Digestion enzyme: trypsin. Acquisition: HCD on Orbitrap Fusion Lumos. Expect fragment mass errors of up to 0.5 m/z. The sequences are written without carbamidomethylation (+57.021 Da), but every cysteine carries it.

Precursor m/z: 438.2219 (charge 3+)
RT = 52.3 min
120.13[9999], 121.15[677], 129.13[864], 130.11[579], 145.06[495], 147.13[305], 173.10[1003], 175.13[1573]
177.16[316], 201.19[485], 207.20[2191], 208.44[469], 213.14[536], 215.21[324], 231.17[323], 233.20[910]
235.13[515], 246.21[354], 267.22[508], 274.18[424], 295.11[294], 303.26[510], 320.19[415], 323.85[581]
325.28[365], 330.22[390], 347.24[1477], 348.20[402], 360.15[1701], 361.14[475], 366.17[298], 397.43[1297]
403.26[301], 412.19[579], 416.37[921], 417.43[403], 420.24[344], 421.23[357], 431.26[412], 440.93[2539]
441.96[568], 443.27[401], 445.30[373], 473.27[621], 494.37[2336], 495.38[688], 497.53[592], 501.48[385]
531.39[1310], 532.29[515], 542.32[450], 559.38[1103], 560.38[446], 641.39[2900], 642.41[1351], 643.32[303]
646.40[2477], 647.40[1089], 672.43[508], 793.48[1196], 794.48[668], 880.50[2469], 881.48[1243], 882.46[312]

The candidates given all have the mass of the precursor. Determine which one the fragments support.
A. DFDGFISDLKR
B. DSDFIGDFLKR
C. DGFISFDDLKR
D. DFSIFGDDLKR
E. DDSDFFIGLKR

Select C (DGFISFDDLKR).

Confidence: confident
Matched peaks: 120.13: immonium F, 145.06: a2, 173.10: b2, 175.13: y1, 303.26: y2, 320.19: b3, 323.85: y5++, 397.43: y6++, 416.37: y3, 440.93: y7++, 531.39: y4, 532.29: y4 M+1, 646.40: y5, 647.40: y5 M+1, 793.48: y6, 794.48: y6 M+1, 880.50: y7, 881.48: y7 M+1